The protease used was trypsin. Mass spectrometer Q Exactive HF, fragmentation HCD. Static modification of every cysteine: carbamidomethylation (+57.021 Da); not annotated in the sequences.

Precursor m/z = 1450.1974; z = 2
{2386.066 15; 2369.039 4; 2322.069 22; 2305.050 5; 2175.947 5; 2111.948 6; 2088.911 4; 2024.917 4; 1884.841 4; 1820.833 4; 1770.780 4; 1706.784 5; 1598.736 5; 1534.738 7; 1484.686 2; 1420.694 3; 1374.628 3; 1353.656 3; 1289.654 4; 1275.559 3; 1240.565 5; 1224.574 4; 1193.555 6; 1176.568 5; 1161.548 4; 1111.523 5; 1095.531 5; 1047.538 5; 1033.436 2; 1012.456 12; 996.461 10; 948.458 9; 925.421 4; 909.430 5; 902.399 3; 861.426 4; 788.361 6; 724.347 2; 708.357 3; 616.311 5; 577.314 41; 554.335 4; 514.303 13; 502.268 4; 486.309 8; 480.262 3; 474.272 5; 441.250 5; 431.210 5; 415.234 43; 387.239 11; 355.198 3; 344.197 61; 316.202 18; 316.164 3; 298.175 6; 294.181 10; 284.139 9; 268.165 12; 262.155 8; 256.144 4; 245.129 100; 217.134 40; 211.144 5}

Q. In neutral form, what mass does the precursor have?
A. Take the m/z, subtract 1.00728, multiply what remains by 2, and you get 2898.380 Da.

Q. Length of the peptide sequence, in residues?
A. It has 26 residues.

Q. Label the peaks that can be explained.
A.
y2 +FK	294.181
y3 +W	480.262
y4 +P	577.314
y5 +M[Oxidation]	724.347
y7 +SN	925.421
y8 +S	1012.456
y9 +V	1111.523
y10 +E	1240.565
y11 +L	1353.656
y12 +M	1484.686
y13 +N	1598.736
y15 +GD	1770.780
y16 +N	1884.841
y18 +GF	2088.911
y19 +S	2175.947
y21 +PI	2386.066
y21++	1193.555
b3 +AVP	268.165
b4 +F	415.234
b5 +V	514.303
y7-CH4SO	861.426
y8-CH4SO	948.458
y10-CH4SO	1176.568
y11-CH4SO	1289.654
y12-CH4SO	1420.694
y13-CH4SO	1534.738
y15-CH4SO	1706.784
y16-CH4SO	1820.833
y18-CH4SO	2024.917
y19-CH4SO	2111.948
y21-NH3	2369.039
y21-CH4SO++	1161.548
b22-H2O	2305.050
a4	387.239
a5	486.309
internal PIS	298.175
internal VPF	344.197
internal PISG	355.198
internal PWF	431.210
internal PFVP	441.250
internal PISGF	502.268
internal PFVPI	554.335
internal PISGFN	616.311

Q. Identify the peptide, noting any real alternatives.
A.
1) AVPFVPISGFNGDNMLEVSSNM[Oxidation]PWFK (0.95)

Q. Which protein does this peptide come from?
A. Elongation factor 1-alpha (eef-1A.1, P53013, Caenorhabditis elegans), residues 187 to 212.

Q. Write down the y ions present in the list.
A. y2, y3, y4, y5, y7, y8, y9, y10, y11, y12, y13, y15, y16, y18, y19 and y21.

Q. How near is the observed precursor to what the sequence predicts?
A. Against the calculated m/z of 1450.1933, the error is +2.8 ppm.

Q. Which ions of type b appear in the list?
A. b3, b4 and b5.